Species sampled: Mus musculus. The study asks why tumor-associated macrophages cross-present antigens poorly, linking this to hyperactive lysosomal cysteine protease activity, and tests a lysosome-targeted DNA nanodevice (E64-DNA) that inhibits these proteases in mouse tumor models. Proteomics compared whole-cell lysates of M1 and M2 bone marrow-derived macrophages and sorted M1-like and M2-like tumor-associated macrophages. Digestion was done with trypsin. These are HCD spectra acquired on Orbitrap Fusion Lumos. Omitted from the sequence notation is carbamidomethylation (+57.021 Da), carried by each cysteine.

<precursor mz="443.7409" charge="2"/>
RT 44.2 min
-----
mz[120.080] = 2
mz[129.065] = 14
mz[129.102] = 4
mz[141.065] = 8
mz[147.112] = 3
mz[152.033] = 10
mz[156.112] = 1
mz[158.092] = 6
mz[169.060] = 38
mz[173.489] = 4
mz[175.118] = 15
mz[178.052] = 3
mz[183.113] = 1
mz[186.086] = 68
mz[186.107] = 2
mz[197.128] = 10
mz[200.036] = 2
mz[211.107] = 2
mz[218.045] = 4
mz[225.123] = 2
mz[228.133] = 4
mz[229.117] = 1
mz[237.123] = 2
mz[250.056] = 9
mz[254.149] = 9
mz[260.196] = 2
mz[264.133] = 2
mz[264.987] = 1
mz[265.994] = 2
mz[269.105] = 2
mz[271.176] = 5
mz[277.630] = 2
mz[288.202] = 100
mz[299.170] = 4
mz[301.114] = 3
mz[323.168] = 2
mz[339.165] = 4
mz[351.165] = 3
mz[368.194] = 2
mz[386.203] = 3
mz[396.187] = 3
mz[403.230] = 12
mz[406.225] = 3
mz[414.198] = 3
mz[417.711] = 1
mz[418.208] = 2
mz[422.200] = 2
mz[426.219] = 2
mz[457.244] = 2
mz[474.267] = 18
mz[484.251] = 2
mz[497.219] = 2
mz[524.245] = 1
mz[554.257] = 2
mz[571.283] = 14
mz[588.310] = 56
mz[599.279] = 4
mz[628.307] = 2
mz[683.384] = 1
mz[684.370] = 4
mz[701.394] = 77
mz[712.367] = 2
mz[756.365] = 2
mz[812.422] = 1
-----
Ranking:
  AVGANADIR: moderate, 70%
  AVGNAADIR: very low, 5%
The order of two neighbouring residues is in doubt.
Precursor neutral mass: 885.467 Da
Ions assigned (top candidate): GA internal (129.065), y1-17 (158.092), y1 (175.118), AN internal (186.086), b3 (228.133), DI internal (229.117), y2-17 (271.176), y2 (288.202), b4 (299.170), NAD internal (301.114), y3-17 (386.203), b5-17 (396.187), y3 (403.230), NADI internal (414.198), y4-17 (457.244), y4 (474.267), b6 (484.251), y5-17 (571.283), y5 (588.310), b7 (599.279), a8 (684.370), b8 (712.367)